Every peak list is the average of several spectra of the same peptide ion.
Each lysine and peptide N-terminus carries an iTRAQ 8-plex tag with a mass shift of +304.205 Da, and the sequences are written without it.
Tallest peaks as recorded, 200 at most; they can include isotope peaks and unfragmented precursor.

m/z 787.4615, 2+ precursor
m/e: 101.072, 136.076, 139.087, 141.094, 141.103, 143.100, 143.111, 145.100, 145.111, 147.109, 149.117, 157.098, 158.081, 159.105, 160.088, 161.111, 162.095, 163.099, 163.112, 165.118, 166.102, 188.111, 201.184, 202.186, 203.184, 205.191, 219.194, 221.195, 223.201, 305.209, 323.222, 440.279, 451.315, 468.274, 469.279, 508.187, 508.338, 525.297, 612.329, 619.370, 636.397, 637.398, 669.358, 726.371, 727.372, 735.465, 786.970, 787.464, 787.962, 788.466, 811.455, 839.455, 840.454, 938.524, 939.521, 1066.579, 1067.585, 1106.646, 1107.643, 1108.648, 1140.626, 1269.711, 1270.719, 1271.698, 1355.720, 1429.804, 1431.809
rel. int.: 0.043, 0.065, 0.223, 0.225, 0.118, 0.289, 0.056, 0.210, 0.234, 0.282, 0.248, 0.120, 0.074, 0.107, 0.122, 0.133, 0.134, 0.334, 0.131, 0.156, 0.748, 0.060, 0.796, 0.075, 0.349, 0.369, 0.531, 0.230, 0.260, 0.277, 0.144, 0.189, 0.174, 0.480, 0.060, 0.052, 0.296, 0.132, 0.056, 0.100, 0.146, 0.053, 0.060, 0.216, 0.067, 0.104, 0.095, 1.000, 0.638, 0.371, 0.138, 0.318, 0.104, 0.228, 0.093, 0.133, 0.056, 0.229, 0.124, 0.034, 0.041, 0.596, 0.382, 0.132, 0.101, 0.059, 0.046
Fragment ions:
  451.32 y1
  508.34 y2
  636.40 y3
  735.47 y4
  1106.65 y9
  468.27 b1
  525.30 b2
  612.33 b3
  726.37 b5
  839.46 b6
  938.52 b7
  1066.58 b8
  619.37 y3-NH3
  440.28 a1
  811.46 a6
  787.46 precursor^2
  101.07 Imm-Q
  136.08 Imm-Y
  305.21 intact tag
  469.28 b1 13C
  637.40 y3 13C
  727.37 b5 13C
  787.96 precursor^2 13C
  788.47 precursor^2 13C2
  840.45 b6 13C
  939.52 b7 13C
  1067.59 b8 13C
  1107.64 y9 13C
  1108.65 y9 13C2
Proposed sequence: YGSGGLVQGK [confident, 99%]
Formula: C56[13C]14H116N18[15N]2O20 | Calculated mass: 1572.9085 Da | Matched intensity: 42% | From protein: NADPH:quinone oxidoreductase MdaB (mdaB, P0AEY5) | Location: 108-117 | Protein's organism: Escherichia coli

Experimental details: The sample originates from Escherichia coli. Dissociation method: HCD.